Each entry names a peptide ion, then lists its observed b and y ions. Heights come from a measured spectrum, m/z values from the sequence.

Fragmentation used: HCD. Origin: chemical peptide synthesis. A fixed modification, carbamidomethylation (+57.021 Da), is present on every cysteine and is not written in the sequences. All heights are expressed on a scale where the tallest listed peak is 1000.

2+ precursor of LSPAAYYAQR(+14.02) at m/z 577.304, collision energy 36
189.135,160 = y1
201.123,90 = b2
317.193,50 = y2
357.682,10 = y5²⁺
369.213,10 = b4
388.230,190 = y3
440.250,10 = b5
477.246,170 = y8²⁺
551.294,480 = y4
714.357,610 = y5
785.394,1000 = y6
856.431,770 = y7
953.484,320 = y8
1040.516,40 = y9

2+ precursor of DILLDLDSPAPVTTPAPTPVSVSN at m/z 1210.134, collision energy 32
133.061,80 = y1
220.093,560 = y2
229.118,390 = b2
342.202,1000 = b3
406.193,170 = y4
455.286,260 = b4
570.313,540 = b5
602.314,880 = y6
683.397,220 = b6
798.424,130 = b7
800.415,610 = y8
871.452,50 = y9
885.456,300 = b8
968.505,860 = y10
1053.546,170 = b10
1069.552,210 = y11
1150.599,60 = b11
1249.667,60 = b12
1366.721,70 = y14

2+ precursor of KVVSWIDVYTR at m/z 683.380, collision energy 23
766.409,333 = y6
1039.521,667 = y8
1138.589,1000 = y9
1237.658,333 = y10

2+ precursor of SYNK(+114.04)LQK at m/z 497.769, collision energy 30
147.113,330 = y1
251.103,210 = b2
275.171,140 = y2
315.700,20 = y4²⁺
365.146,20 = b3
372.722,30 = y5²⁺
388.255,210 = y3
454.253,120 = y6²⁺
607.283,70 = b4
630.393,270 = y4
720.367,90 = b5
744.436,1000 = y5
848.426,70 = b6
907.500,30 = y6

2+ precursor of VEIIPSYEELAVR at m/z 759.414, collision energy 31
175.119,60 = y1
229.118,750 = b2
342.202,650 = b3
345.224,10 = y3
455.286,40 = b4
458.309,30 = y4
532.275,220 = y9²⁺
587.351,30 = y5
588.817,30 = y10²⁺
716.394,30 = y6
879.457,30 = y7
966.489,50 = y8
1063.542,1000 = y9
1176.626,70 = y10
1289.710,50 = y11

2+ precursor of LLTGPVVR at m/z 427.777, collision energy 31
175.119,80 = y1
227.175,130 = b2
235.658,80 = y4²⁺
264.169,10 = y5²⁺
274.187,20 = y2
373.256,20 = y3
470.309,130 = y4
527.330,230 = y5
628.378,1000 = y6
741.462,120 = y7

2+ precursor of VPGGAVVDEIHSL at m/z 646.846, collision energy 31
110.071,200 = immonium H
132.102,30 = y1
197.128,110 = b2
219.134,40 = y2
254.150,30 = b3
311.171,40 = b4
356.193,240 = y3
382.208,280 = b5
469.277,60 = y4
481.277,150 = b6
537.783,150 = b11²⁺
580.345,20 = b7
581.299,70 = b12²⁺
597.312,1000 = y12²⁺
598.320,50 = y5
713.346,120 = y6
812.415,200 = y7
824.415,50 = b9
911.483,100 = y8
937.499,100 = b10
982.520,30 = y9
1039.542,50 = y10
1096.563,200 = y11
1193.616,50 = y12

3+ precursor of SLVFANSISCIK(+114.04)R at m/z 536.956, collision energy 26
175.119,90 = y1
201.123,700 = b2
300.192,190 = b3
345.689,20 = y4²⁺
389.205,80 = y5²⁺
417.257,100 = y2
445.747,20 = y6²⁺
447.260,20 = b4
489.263,40 = y7²⁺
518.297,20 = b5
530.341,80 = y3
546.285,150 = y8²⁺
581.803,380 = y9²⁺
632.340,40 = b6
655.338,850 = y10²⁺
690.372,150 = y4
704.872,1000 = y11²⁺
719.372,70 = b7
777.404,770 = y5
890.488,130 = y6
977.520,110 = y7
1091.563,70 = y8
1162.600,60 = y9

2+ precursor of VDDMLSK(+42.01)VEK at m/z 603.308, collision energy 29
147.113,90 = y1
215.103,440 = b2
276.155,110 = y2
330.130,770 = b3
373.226,10 = y6²⁺
375.224,140 = y3
438.747,20 = y7²⁺
461.170,70 = b4
545.329,150 = y4
574.254,50 = b5
632.361,1000 = y5
745.445,860 = y6
831.392,40 = b7
876.486,340 = y7
991.513,950 = y8
1106.540,730 = y9

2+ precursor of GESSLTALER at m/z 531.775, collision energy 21
175.119,60 = y1
187.071,540 = b2
274.103,180 = b3
304.162,130 = y2
351.711,30 = y6²⁺
361.135,60 = b4
417.246,180 = y3
438.743,290 = y8²⁺
474.219,190 = b5
488.283,340 = y4
503.264,20 = y9²⁺
575.267,70 = b6
589.330,1000 = y5
646.304,30 = b7
702.414,290 = y6
759.388,30 = b8
789.446,280 = y7
876.479,670 = y8
888.431,10 = b9

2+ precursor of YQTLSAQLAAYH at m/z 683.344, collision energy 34
156.077,1000 = y1
292.129,880 = b2
319.140,470 = y2
390.177,350 = y3
393.177,280 = b3
461.214,340 = y4
506.261,10 = b4
574.298,180 = y5
593.293,30 = b5
702.357,60 = y6
773.394,130 = y7
860.426,260 = y8
973.510,100 = y9
1074.558,250 = y10

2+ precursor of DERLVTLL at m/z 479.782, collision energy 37
132.102,810 = y1
245.077,83 = b2
245.186,214 = y2
357.693,36 = b6²⁺
401.178,428 = b3
514.262,440 = b4
613.330,548 = b5
714.378,1000 = b6
827.462,226 = b7

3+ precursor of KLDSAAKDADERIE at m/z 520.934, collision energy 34
148.060,1000 = y1
242.186,132 = b2
258.145,53 = b5²⁺
261.145,79 = y2
357.213,79 = b3
415.224,184 = b8²⁺
417.246,158 = y3
424.193,26 = y7²⁺
450.743,26 = b9²⁺
488.241,290 = y8²⁺
508.256,53 = b10²⁺
523.759,158 = y9²⁺
546.288,895 = y4
559.278,105 = y10²⁺
572.778,26 = b11²⁺
586.320,237 = b6
602.794,421 = y11²⁺
650.828,53 = b12²⁺
660.307,895 = y12²⁺
661.315,526 = y5
707.370,79 = b13²⁺
714.414,53 = b7
716.849,948 = y13²⁺
732.352,553 = y6
847.379,869 = y7
975.474,158 = y8
1046.511,79 = y9

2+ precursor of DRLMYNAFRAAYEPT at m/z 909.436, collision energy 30
217.118,500 = y2
272.135,83 = b2
584.290,83 = b9²⁺
801.380,750 = b13²⁺
851.922,1000 = y14²⁺